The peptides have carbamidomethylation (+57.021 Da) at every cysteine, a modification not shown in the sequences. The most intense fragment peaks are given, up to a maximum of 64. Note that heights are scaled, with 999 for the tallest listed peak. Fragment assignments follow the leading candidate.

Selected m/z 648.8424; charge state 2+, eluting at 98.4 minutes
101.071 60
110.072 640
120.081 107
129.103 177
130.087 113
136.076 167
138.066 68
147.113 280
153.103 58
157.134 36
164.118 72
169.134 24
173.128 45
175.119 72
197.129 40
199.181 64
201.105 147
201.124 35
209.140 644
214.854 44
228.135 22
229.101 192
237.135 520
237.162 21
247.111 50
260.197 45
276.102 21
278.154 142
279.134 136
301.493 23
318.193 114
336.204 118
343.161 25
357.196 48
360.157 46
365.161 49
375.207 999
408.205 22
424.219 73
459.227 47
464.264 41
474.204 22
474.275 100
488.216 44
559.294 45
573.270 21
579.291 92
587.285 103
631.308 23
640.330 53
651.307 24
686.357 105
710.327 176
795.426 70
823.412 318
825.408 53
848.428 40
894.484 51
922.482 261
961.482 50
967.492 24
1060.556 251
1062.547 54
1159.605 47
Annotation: 147.113 = y(1) +K | 278.154 = y(2) +M | 375.207 = y(3) +P | 474.275 = y(4) +V | 961.482 = y(8) | 1060.556 = y(9) +V | 237.135 = b(2) +HV | 336.204 = b(3) +V | 464.264 = b(4) +Q | 579.291 = b(5) +D | 710.327 = b(6) +M | 823.412 = b(7) +L | 922.482 = b(8) +V | 129.103 = y(1)-H2O | 130.087 = y(1)-NH3 | 357.196 = y(3)-H2O | 318.193 = b(3)-H2O | 209.140 = a(2) | 894.484 = a(8) | 640.330 = p-NH3^2 | 169.134 = internal-VP-CO | 197.129 = internal-VP | 201.105 = internal-PM-CO | 228.135 = internal-VQ | 229.101 = internal-PM | 343.161 = internal-VQD | 360.157 = internal-DML | 459.227 = internal-DMLV | 474.204 = internal-VQDM | 488.216 = internal-QDML | 101.071 = imm(Q) | 110.072 = imm(H)
Match: HVVQDMLVPMK
Confidence: 0.99
Chemical formula: C57H97N15O15S2
Calculated monoisotopic mass: 1295.6730 Da
Precursor mass error: -2.1 ppm
Share of listed intensity explained: 76%
Cleavages seen: 9 of 10
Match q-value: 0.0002
Measured neutral mass: 1295.670 Da
Peptide ends: one end was not made by the enzyme
Stretches of unproven order: H1-V2

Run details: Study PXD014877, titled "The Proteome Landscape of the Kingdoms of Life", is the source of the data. Recorded for this sample: organism: Gallus gallus; fraction: high-pH fraction 7. Digestion was done with trypsin. Instrument used: Q Exactive. Fragmentation used: HCD.